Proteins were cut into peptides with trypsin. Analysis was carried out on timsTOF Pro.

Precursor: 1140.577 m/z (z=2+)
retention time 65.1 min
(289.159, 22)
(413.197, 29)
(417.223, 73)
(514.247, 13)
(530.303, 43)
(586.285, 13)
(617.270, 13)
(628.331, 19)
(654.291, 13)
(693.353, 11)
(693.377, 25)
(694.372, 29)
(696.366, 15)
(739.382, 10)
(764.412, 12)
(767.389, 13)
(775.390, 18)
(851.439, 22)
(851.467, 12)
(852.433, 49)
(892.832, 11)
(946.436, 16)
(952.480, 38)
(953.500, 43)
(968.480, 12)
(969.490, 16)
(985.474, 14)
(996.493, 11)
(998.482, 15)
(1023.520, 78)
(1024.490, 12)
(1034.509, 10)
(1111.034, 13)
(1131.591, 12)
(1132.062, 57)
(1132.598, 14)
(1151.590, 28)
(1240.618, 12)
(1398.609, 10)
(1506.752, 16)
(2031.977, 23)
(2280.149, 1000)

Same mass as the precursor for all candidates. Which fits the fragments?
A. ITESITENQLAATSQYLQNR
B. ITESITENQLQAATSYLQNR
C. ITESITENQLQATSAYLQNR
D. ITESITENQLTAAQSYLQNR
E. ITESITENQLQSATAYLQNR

C, namely ITESITENQLQATSAYLQNR. Ion types: b and y; matched: 6 for A, 8 for B, 10 for C, 6 for D and 8 for E.

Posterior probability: 99%
Marked peaks:
mz,ion
289.159,y2
413.197,b4-H2O
417.223,y3
530.303,y4
693.377,y5
764.412,y6
851.439,y7
952.480,y8
998.482,b9-H2O
1023.520,y9
1024.490,y18-H2O++
1131.591,precursor-H2O++
1132.062,precursor-NH3++
1151.590,y10
1240.618,b11-NH3
1506.752,y13
2280.149,precursor